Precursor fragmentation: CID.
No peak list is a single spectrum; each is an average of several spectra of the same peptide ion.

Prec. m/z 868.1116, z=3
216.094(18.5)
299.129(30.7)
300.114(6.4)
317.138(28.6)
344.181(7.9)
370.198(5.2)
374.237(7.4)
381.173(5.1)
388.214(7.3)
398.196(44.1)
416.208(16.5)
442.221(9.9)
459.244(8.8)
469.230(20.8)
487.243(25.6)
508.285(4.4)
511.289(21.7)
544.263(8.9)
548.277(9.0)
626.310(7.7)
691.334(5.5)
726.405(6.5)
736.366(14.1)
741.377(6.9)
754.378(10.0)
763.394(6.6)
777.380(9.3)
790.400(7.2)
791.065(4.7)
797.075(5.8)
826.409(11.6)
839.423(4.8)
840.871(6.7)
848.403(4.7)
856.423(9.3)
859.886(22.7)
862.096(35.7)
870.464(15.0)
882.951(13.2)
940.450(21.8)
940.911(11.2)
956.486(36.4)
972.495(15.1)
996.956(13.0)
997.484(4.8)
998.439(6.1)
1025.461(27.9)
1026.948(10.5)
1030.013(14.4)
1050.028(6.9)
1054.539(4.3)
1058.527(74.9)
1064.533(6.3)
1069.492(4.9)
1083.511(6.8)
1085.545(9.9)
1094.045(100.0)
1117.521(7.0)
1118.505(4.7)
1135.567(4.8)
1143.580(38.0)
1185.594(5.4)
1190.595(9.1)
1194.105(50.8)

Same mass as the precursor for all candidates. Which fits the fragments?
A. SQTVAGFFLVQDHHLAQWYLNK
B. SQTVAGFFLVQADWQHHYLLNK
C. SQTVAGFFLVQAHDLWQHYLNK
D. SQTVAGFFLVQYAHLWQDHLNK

(D)
Matched fragment ions of the b and y series: 16 for A, 15 for B, 15 for C and 20 for D.

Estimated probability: 0.99
Assigned peaks: 1094.045 = y18++; 1058.527 = y17++; 1194.105 = y20++; 398.196 = b4-H2O; 1143.580 = y19++; 956.486 = y15++; 862.096 = parent-H2O+++; 299.129 = b3-H2O; 317.138 = b3; 487.243 = b5; 940.450 = y7; 511.289 = y4; 469.230 = b5-H2O; 216.094 = b2; 416.208 = b4; 1030.013 = y16++; 736.366 = y6-H2O; 882.951 = y14++; 826.409 = y13++; 754.378 = y6; 1085.545 = y18-NH3++; 1190.595 = y9; 544.263 = b6; 459.244 = a5; 626.310 = y5; 374.237 = y3; 388.214 = a4; 1050.028 = y17-NH3++; 300.114 = b3-NH3; 691.334 = b7; 1185.594 = y20-NH3++